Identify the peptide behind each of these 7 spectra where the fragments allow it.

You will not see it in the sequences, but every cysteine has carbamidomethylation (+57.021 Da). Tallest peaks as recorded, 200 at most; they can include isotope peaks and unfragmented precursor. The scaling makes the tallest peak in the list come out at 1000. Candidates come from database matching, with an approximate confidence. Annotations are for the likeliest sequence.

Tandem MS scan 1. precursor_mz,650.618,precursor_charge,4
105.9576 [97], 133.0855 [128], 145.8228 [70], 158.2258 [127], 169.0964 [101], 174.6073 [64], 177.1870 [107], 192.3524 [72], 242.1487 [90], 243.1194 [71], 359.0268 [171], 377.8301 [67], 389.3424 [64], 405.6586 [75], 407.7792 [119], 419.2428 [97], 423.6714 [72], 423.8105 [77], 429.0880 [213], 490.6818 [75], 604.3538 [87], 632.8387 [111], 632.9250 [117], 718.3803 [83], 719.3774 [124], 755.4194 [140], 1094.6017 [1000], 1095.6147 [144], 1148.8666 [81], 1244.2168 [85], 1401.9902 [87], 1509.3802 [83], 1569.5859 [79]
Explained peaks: 1094.60 is y10; 604.35 is y11²⁺ +L; 169.10 is b2 +AP; 419.24 is b4 +HL; 755.42 is b8; 242.15 is int GAL; 1095.61 is y10+i
Rank 1: APHLPPAAPALDGALLPSLGALHFPR (confidence 60%)
Measured neutral mass: 2598.443 Da

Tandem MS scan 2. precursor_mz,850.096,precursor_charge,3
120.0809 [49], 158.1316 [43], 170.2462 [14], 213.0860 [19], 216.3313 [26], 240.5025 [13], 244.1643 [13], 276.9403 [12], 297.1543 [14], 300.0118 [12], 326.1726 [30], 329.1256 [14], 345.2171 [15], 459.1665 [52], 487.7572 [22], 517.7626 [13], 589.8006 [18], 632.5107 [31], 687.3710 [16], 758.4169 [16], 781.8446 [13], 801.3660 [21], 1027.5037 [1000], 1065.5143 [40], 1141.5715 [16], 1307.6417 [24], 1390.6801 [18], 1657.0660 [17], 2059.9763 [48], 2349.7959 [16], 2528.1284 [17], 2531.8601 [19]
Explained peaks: 244.16 is y2 +PK; 1027.50 is y9; 758.42 is b7; 1065.51 is b9 +CF; 1307.64 is b11 +LE; 1390.68 is b12-H2O; 297.15 is int PAQ; 120.08 is F immonium
Rank 1: VLQQFAACFLETLPAQEEQTPK (confidence 90%)
Modified residues: only the fixed ones | Chemical formula: C114H178N28O36S | Monoisotopic mass: 2547.2679 Da | Organism: Homo sapiens | Measured neutral mass: 2547.266 Da

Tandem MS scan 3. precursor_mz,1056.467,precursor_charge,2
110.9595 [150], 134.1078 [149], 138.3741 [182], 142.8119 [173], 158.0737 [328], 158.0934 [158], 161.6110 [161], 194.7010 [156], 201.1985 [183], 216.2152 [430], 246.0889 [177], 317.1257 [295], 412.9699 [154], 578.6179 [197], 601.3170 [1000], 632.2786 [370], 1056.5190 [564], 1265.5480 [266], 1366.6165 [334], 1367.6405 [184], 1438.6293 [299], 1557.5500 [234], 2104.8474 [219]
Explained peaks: 601.32 is y5; 1265.55 is y11; 1366.62 is y12 +T; 246.09 is b2 +MN; 317.13 is b3 +A
Rank 1: MNAQETATGMAFEEPIDEK (confidence 90%)
Modified residues: none | Chemical formula: C88H138N22O34S2 | Monoisotopic mass: 2110.9187 Da | Organism: Homo sapiens | Measured neutral mass: 2110.919 Da

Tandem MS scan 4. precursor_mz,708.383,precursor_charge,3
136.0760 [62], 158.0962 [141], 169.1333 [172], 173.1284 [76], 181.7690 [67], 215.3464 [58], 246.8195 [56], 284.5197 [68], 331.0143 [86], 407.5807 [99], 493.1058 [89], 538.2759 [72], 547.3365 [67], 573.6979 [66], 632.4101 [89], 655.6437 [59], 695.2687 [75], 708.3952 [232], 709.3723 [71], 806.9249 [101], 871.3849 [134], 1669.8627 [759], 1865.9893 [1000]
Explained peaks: 806.92 is y14²⁺; 1669.86 is y15 +G; 1865.99 is y17 +PV
Rank 1: SGLPVGPENGVELSKEELIR (confidence 60%)
Measured neutral mass: 2122.127 Da

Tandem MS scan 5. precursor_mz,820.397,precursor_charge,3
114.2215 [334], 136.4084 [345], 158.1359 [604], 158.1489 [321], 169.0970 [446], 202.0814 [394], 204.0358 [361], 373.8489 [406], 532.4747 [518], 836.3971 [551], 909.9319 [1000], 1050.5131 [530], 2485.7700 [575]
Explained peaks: 836.40 is y12²⁺; 909.93 is y13²⁺ +F; 1050.51 is y16²⁺ +PAI; 202.08 is b2 +SN
Rank 1: SNASPAIFPEYQLWEDHWIR (confidence 60%)
Measured neutral mass: 2458.169 Da

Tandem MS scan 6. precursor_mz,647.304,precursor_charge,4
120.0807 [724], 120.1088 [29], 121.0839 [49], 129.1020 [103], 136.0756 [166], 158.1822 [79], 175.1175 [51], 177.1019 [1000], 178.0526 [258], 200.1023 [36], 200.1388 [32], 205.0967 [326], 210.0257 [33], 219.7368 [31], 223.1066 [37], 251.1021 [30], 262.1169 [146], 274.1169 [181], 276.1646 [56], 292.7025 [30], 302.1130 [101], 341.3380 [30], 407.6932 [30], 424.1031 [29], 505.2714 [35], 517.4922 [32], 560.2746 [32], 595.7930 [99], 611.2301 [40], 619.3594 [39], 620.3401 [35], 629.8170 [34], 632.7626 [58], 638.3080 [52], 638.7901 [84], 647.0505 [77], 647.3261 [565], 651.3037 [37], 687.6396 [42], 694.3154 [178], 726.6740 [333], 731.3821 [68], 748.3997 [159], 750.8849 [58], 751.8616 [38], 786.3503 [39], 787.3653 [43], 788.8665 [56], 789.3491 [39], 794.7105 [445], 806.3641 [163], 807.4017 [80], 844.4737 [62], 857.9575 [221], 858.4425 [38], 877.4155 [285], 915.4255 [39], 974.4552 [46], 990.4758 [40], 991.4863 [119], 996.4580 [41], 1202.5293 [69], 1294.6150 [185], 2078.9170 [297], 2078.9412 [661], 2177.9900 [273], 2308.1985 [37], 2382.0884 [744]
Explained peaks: 806.36 is y7; 877.42 is y8 +A; 560.27 is y10²⁺ +NK; 595.79 is y11²⁺ +A; 786.35 is y14²⁺ +HED; 996.46 is y17²⁺ +YEK; 2078.94 is y18 +S; 2177.99 is y19 +V; 726.67 is y19³⁺; 2382.09 is y21 +GF; 794.71 is y21³⁺; 205.10 is b2 +GF; 262.12 is b3 +G; 129.10 is y1-H2O; 789.35 is y7-NH3; 177.10 is a2; 200.14 is int KA; 223.11 is int SY-CO; 251.10 is int SY; 120.08 is F immonium; 136.08 is Y immonium; 121.08 is F immonium+i
Rank 1: GFGFVSYEKHEDANKAVEEMNGK (confidence 90%)
Modified residues: none | Chemical formula: C113H168N30O38S | Monoisotopic mass: 2585.1857 Da | Organism: Homo sapiens | Measured neutral mass: 2585.187 Da

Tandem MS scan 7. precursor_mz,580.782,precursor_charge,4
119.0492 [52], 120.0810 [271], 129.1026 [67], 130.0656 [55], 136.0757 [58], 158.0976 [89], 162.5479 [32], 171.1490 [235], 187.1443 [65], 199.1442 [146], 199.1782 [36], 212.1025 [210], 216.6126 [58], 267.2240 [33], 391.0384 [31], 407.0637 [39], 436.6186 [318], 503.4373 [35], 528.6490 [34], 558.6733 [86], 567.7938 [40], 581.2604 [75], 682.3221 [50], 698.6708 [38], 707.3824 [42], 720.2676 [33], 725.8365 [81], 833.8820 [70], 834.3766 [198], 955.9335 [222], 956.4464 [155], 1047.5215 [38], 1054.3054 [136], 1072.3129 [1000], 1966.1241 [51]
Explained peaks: 567.79 is y8²⁺; 682.32 is y11²⁺ +GGD; 725.84 is y12²⁺ +S; 833.88 is y14²⁺ +SE; 955.93 is y16²⁺ +PF; 199.14 is b2 +VV; 129.10 is y1-H2O; 171.15 is a2; 120.08 is F immonium; 136.08 is Y immonium
Rank 1: VVPNPFSESGGDMKEWYHIK (confidence 90%)
Modified residues: none | Chemical formula: C106H154N26O31S | Monoisotopic mass: 2319.0994 Da | Organism: Homo sapiens | Measured neutral mass: 2319.099 Da

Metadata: The origin of the sample is Homo sapiens. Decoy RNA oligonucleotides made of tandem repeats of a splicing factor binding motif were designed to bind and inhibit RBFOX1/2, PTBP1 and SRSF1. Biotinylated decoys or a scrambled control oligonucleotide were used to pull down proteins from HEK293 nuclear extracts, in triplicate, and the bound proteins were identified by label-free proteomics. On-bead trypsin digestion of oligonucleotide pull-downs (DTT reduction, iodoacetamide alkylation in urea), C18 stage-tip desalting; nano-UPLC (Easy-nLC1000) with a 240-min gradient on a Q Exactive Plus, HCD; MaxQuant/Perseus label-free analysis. The digest was prepared with trypsin. Processing: isotope clusters collapsed and converted to charge 1; other peaks left as measured.